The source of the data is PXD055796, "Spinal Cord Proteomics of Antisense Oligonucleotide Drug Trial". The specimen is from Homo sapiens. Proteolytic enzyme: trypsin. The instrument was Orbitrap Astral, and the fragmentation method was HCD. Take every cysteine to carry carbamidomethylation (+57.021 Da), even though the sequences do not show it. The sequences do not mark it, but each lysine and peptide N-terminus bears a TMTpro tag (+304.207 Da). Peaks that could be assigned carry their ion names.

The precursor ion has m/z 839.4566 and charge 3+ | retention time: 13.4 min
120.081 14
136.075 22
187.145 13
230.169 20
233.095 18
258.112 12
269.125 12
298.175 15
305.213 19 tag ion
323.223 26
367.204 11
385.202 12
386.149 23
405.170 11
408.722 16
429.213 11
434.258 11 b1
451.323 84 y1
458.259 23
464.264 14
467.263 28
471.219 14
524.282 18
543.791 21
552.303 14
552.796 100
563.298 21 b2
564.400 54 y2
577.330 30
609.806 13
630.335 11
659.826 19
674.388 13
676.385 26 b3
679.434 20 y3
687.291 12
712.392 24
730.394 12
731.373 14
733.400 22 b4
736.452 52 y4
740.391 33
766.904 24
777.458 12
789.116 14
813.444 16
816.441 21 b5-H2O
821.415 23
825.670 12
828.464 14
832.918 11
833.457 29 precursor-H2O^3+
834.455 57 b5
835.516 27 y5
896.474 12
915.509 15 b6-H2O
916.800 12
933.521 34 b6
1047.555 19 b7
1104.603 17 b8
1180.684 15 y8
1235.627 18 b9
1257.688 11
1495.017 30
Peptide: EELGTVNGMTITMVGDLK
Reliability: 0.99
PTMs: only the fixed ones
Explained intensity: 40%
Bond coverage: 15 of 17
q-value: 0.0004
Protein's organism: Homo sapiens
Order not fixed by the main ion series: I11-M13